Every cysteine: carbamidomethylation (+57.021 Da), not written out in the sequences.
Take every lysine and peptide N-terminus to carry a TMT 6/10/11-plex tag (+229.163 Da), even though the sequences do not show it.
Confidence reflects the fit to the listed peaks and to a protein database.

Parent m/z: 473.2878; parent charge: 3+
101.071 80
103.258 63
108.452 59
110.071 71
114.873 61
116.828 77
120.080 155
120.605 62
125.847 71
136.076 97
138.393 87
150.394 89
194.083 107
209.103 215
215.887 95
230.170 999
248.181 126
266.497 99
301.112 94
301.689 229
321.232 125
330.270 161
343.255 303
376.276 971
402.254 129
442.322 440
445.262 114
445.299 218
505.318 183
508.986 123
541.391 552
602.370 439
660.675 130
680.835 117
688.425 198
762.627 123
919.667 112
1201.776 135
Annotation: 376.276 = y1 +K, 505.318 = y2 +E, 602.370 = y3 +P, 301.689 = y3^2, 343.255 = b1 +L, 442.322 = b2 +V, 541.391 = b3 +V, 688.425 = b4 +M[Oxidation], 101.071 = imm(Q), 230.170 = intact tag
Rank 1: LVVM[Oxidation]QPEK [very strong, 99%]
PTMs: oxidation on M4
Elemental formula: C58[13C]8H114N12[15N]2O17S
Calculated mass: 1416.8416 Da
Bond coverage: 7 of 7
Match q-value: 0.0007
Source protein: Protein disulfide-isomerase (PDIA4, A0ABI8A4T8)
Organism: Felis catus
Observed mass: 1416.842 Da
Residues whose order the peaks leave open: none

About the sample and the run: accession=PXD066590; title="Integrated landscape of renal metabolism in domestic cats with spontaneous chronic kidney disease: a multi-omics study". The sample was obtained from Felis catus. The peptides result from digestion with trypsin. The spectra were recorded on Orbitrap Fusion Lumos.